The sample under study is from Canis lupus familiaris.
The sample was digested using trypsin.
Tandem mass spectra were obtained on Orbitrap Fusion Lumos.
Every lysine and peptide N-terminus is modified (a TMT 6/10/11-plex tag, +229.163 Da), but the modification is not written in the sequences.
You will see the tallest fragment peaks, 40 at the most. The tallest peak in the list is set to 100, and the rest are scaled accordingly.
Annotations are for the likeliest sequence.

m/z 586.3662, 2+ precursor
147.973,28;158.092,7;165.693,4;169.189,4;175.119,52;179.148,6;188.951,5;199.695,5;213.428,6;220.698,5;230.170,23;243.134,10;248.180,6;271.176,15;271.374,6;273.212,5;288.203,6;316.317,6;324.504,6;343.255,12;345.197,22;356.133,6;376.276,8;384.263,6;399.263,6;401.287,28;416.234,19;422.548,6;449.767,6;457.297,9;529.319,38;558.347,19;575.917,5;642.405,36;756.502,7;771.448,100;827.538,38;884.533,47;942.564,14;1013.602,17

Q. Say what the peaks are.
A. 771.448 b5; 175.119 y1; 884.533 b6; 827.538 y7; 529.319 b3; 642.405 b4; 401.287 y3; 230.170 tag ion; 345.197 b1; 416.234 b2; 271.176 y2-NH3; 243.134 LE internal; 756.502 y6; 158.092 y1-NH3; 384.263 y3-NH3; 288.203 y2

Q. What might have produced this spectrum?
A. DALLELLR
Confidence in the match: 0.99

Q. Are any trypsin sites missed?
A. There are none.